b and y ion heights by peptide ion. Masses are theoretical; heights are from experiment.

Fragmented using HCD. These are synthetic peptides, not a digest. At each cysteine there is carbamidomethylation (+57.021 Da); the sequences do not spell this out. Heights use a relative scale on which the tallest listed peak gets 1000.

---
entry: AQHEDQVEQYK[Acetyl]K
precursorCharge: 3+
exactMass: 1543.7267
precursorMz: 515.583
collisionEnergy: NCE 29
peaks:
- [147.113, 30, "y1"]
- [200.103, 40, "b2"]
- [291.119, 60, "b5^2+"]
- [304.674, 30, "y4^2+"]
- [317.218, 390, "y2"]
- [337.162, 70, "b3"]
- [355.149, 170, "b6^2+"]
- [404.683, 80, "b7^2+"]
- [418.729, 20, "y6^2+"]
- [466.204, 80, "b4"]
- [469.204, 30, "b8^2+"]
- [480.282, 420, "y3"]
- [581.231, 230, "b5"]
- [608.340, 370, "y4"]
- [709.290, 1000, "b6"]
- [737.383, 640, "y5"]
- [808.358, 270, "b7"]
- [836.451, 90, "y6"]
- [937.401, 60, "b8"]
- [1065.460, 10, "b9"]

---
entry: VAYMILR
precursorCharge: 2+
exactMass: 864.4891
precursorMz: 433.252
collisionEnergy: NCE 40
peaks:
- [171.113, 370, "b2"]
- [175.119, 1000, "y1"]
- [288.203, 220, "y2"]
- [334.176, 40, "b3"]
- [401.287, 570, "y3"]
- [532.328, 820, "y4"]
- [695.391, 850, "y5"]
- [766.428, 610, "y6"]

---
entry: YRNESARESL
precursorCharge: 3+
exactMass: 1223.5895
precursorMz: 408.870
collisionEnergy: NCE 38
peaks:
- [132.102, 435, "y1"]
- [217.611, 24, "b3^2+"]
- [219.134, 141, "y2"]
- [320.172, 682, "b2"]
- [325.648, 35, "b5^2+"]
- [348.177, 24, "y3"]
- [434.215, 824, "b3"]
- [439.217, 565, "b7^2+"]
- [503.739, 188, "b8^2+"]
- [504.278, 388, "y4"]
- [547.255, 106, "b9^2+"]
- [563.257, 482, "b4"]
- [575.315, 1000, "y5"]
- [650.289, 177, "b5"]
- [662.347, 588, "y6"]
- [721.326, 165, "b6"]
- [791.389, 35, "y7"]

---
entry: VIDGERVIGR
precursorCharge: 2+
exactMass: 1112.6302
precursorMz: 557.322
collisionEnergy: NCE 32
peaks:
- [175.119, 160, "y1"]
- [213.160, 60, "b2"]
- [232.140, 30, "y2"]
- [300.701, 90, "y5^2+"]
- [328.187, 10, "b3"]
- [345.224, 30, "y3"]
- [393.733, 1000, "y7^2+"]
- [444.293, 30, "y4"]
- [451.246, 60, "y8^2+"]
- [507.788, 30, "y9^2+"]
- [514.251, 10, "b5"]
- [670.352, 20, "b6"]
- [769.420, 70, "b7"]
- [901.485, 20, "y8"]
- [939.526, 60, "b9"]

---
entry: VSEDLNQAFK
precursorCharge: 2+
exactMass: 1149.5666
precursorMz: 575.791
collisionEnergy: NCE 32
peaks:
- [147.113, 170, "y1"]
- [187.108, 430, "b2"]
- [294.181, 220, "y2"]
- [365.218, 230, "y3"]
- [431.177, 60, "b4"]
- [493.277, 160, "y4"]
- [526.256, 30, "y9^2+"]
- [544.261, 10, "b5"]
- [607.320, 390, "y5"]
- [720.404, 360, "y6"]
- [835.431, 700, "y7"]
- [964.473, 680, "y8"]
- [1051.505, 1000, "y9"]

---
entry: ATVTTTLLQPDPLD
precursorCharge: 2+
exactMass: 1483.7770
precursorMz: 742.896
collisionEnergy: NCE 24
peaks:
- [134.045, 20, "y1"]
- [173.092, 20, "b2"]
- [247.129, 40, "y2"]
- [272.160, 10, "b3"]
- [344.182, 620, "y3"]
- [373.208, 60, "b4"]
- [459.209, 60, "y4"]
- [474.256, 20, "b5"]
- [556.261, 1000, "y5"]
- [575.304, 50, "b6"]
- [684.320, 410, "y6"]
- [688.388, 120, "b7"]
- [797.404, 100, "y7"]
- [801.472, 140, "b8"]
- [910.488, 90, "y8"]
- [929.530, 160, "b9"]
- [1011.536, 30, "y9"]
- [1112.583, 20, "y10"]
- [1141.610, 50, "b11"]
- [1213.631, 20, "y11"]

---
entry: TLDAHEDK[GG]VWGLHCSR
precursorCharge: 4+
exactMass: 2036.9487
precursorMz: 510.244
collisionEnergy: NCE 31
peaks:
- [175.119, 40, "y1"]
- [215.139, 120, "b2"]
- [262.151, 20, "y2"]
- [280.124, 110, "y4^2+"]
- [330.166, 20, "b3"]
- [336.666, 30, "y5^2+"]
- [365.177, 90, "y6^2+"]
- [422.182, 120, "y3"]
- [437.211, 10, "b10^3+"]
- [458.216, 170, "y7^2+"]
- [507.751, 40, "y8^2+"]
- [546.592, 350, "y12^3+"]
- [559.241, 200, "y4"]
- [570.271, 230, "y13^3+"]
- [608.613, 1000, "y14^3+"]
- [628.819, 50, "y9^2+"]
- [646.308, 300, "y15^3+"]
- [655.312, 10, "b10^2+"]
- [672.325, 70, "y5"]
- [686.333, 70, "y10^2+"]
- [729.346, 270, "y6"]
- [750.854, 140, "y11^2+"]
- [819.384, 40, "y12^2+"]
- [915.425, 170, "y7"]
- [1014.494, 10, "y8"]

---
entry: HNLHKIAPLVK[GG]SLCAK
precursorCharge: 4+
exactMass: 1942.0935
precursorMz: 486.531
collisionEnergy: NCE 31
peaks:
- [147.113, 150, "y1"]
- [218.150, 110, "y2"]
- [251.630, 20, "b4^2+"]
- [252.109, 100, "b2"]
- [304.512, 90, "b8^3+"]
- [315.677, 200, "b5^2+"]
- [342.207, 40, "b9^3+"]
- [365.193, 90, "b3"]
- [372.219, 110, "b6^2+"]
- [375.229, 30, "b10^3+"]
- [378.181, 290, "y3"]
- [407.738, 220, "b7^2+"]
- [410.721, 240, "y6^2+"]
- [455.942, 30, "b11^3+"]
- [456.264, 210, "b8^2+"]
- [460.255, 100, "y7^2+"]
- [491.265, 260, "y4"]
- [502.252, 120, "b4"]
- [512.806, 780, "b9^2+"]
- [562.340, 460, "b10^2+"]
- [565.324, 370, "y9^2+"]
- [578.297, 1000, "y5"]
- [600.842, 50, "y10^2+"]
- [630.347, 50, "b5"]
- [814.468, 120, "b7"]
- [820.435, 360, "y6"]
- [919.503, 70, "y7"]

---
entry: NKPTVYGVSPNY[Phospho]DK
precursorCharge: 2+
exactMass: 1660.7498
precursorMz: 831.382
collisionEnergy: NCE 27
peaks:
- [147.113, 40, "y1"]
- [243.145, 410, "b2"]
- [262.140, 60, "y2"]
- [340.198, 20, "b3"]
- [441.246, 40, "b4"]
- [505.169, 40, "y3"]
- [540.314, 180, "b5"]
- [611.263, 10, "y10^2+"]
- [619.212, 20, "y4"]
- [703.377, 130, "b6"]
- [710.313, 710, "y12^2+"]
- [716.265, 380, "y5"]
- [758.329, 20, "b13^2+"]
- [760.399, 30, "b7"]
- [774.361, 150, "y13^2+"]
- [803.297, 470, "y6"]
- [859.467, 180, "b8"]
- [902.366, 70, "y7"]
- [946.499, 110, "b9"]
- [959.387, 390, "y8"]
- [1122.450, 470, "y9"]
- [1157.595, 20, "b11"]
- [1221.519, 110, "y10"]
- [1322.566, 90, "y11"]
- [1400.625, 10, "b12"]
- [1419.619, 1000, "y12"]
- [1515.652, 30, "b13"]

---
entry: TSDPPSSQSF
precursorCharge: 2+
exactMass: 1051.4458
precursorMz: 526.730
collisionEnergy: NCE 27
peaks:
- [166.086, 1000, "y1"]
- [189.087, 270, "b2"]
- [253.118, 1000, "y2"]
- [304.114, 320, "b3"]
- [381.177, 50, "y3"]
- [401.167, 200, "b4"]
- [468.209, 70, "y4"]
- [498.219, 180, "b5"]
- [555.241, 50, "y5"]
- [585.251, 220, "b6"]
- [652.294, 270, "y6"]
- [672.284, 230, "b7"]
- [749.346, 490, "y7"]
- [800.342, 710, "b8"]
- [864.373, 70, "y8"]
- [887.374, 370, "b9"]